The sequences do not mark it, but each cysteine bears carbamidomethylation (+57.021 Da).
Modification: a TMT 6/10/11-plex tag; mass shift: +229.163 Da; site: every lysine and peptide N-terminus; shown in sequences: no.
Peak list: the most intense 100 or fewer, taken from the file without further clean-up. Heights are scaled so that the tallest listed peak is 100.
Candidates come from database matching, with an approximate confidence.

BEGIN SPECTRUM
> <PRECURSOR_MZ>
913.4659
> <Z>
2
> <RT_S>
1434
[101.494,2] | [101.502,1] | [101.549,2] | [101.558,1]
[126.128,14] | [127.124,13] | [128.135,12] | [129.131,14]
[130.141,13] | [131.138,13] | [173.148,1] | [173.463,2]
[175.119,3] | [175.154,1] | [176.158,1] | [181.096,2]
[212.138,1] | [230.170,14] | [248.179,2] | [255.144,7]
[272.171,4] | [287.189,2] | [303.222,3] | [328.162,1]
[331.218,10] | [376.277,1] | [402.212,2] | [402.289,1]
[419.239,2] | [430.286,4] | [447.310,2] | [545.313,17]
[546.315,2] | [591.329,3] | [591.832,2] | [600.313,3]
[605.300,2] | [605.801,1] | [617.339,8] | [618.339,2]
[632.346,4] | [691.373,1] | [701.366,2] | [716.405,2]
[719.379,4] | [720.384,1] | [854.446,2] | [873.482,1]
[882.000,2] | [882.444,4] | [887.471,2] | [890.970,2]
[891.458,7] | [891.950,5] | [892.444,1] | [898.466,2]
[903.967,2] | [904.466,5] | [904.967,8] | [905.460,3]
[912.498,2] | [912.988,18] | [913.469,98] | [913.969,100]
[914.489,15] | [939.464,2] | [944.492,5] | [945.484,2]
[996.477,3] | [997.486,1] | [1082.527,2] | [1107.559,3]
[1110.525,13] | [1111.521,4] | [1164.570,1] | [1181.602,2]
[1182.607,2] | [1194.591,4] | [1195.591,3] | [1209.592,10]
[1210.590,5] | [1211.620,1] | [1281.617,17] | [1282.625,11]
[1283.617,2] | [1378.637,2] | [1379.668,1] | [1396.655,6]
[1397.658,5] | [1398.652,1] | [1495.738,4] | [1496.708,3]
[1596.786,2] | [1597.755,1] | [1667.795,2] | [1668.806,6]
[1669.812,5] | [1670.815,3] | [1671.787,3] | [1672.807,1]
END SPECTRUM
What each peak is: 126.128 is reporter ion, 127.124 is reporter ion, 128.135 is reporter ion, 129.131 is reporter ion, 130.141 is reporter ion, 131.138 is reporter ion, 175.119 is y1, 230.170 is tag ion, 255.144 is y2-NH3, 272.171 is y2, 303.222 is a1, 328.162 is GGNV internal, 331.218 is b1, 402.212 is y3-NH3, 402.289 is a2, 419.239 is y3, 430.286 is b2, 545.313 is b3, 546.315 is b3 isotope, 600.313 is y5-NH3, 617.339 is y5, 618.339 is y5 isotope, 632.346 is b4, 701.366 is b5-H2O, 716.405 is y6, 719.379 is b5, 720.384 is b5 isotope, 854.446 is a6, 882.444 is b6, 887.471 is y8, 904.466 is precursor-H2O++, 904.967 is precursor-H2O++ isotope, 913.469 is precursor++, 913.969 is precursor++ isotope, 939.464 is b7, 944.492 is y9, 996.477 is b8, 997.486 is b8 isotope, 1082.527 is a9, 1107.559 is y10, 1110.525 is b9, 1111.521 is b9 isotope, 1181.602 is a10, 1182.607 is a10 isotope, 1194.591 is y11, 1195.591 is y11 isotope, 1209.592 is b10, 1210.590 is b10 isotope, 1281.617 is y12, 1282.625 is y12 isotope, 1283.617 is y12 2nd isotope, 1378.637 is y13-H2O, 1396.655 is y13, 1397.658 is y13 isotope, 1398.652 is y13 2nd isotope
Proposed sequence: TVDSSYGGNVPTFPR
Reliability: firm, 99%
PTMs: only the fixed ones
Chemical formula: C78[13C]4H125N20[15N]O26
Mass error: -2.0 ppm
Intensity explained: 80%
Protein's organism: Arabidopsis thaliana
Neutral mass: 1824.917 Da
Cleavage: one end was not made by the enzyme

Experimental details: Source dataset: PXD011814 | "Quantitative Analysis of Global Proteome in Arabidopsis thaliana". The sample is from Arabidopsis thaliana. Enzyme: trypsin. Fragmentation by HCD; spectra measured on Q Exactive.